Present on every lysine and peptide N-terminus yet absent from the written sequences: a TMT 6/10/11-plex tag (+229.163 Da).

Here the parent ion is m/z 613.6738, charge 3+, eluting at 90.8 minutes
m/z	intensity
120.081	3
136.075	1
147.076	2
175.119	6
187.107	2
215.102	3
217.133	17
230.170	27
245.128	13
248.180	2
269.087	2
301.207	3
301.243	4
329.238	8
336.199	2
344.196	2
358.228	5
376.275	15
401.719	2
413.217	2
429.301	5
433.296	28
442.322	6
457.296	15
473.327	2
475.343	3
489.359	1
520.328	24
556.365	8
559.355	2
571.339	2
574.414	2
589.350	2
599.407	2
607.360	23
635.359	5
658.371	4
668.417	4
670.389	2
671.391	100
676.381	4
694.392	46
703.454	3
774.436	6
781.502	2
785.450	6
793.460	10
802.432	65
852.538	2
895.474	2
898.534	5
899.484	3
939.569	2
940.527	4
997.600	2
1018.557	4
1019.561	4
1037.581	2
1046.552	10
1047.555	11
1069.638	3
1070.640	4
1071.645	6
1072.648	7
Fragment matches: 120.08 imm. F | 187.11 internal VS | 215.10 internal VD | 217.13 internal PF-CO | 230.17 cleaved tag | 245.13 internal PF | 301.21 b1 | 344.20 internal PFV | 358.23 b2 | 376.28 y1 | 429.30 a3 | 433.30 y2 | 457.30 b3 | 520.33 y3 | 556.37 b4 | 589.35 y4-H2O | 607.36 y4 | 671.39 b5 | 676.38 y5-H2O | 694.39 y5 | 774.44 a6 | 793.46 y6 | 802.43 b6 | 899.48 b7 | 940.53 y7 | 1018.56 a8 | 1019.56 y8-H2O | 1037.58 y8 | 1046.55 b8 | 1047.56 b8 isotope
Match: AGVVDMPFVSSSGK
Confidence: near certain, 99%
Precursor error: -1.0 ppm
Source protein: LD42035p (Dmel\CG5126, Q9VPY7)
Residues: 193-206
Taxon: Drosophila melanogaster
Order not shown by the fragments: none

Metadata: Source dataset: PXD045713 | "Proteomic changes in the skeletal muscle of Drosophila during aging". The sample is from Drosophila melanogaster. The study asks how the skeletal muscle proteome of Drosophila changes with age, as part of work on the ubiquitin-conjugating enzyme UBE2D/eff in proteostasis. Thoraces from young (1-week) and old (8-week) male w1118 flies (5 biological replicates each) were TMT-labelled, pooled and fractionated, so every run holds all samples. Conditions of this sample: run type: fraction series; strain: w1118; material: thorax (skeletal muscle), male; mixed conditions: age 1 week and 8 weeks; fraction: 1. Proteins were cut into peptides with trypsin. Precursors were fragmented using HCD; instrument: Orbitrap Fusion.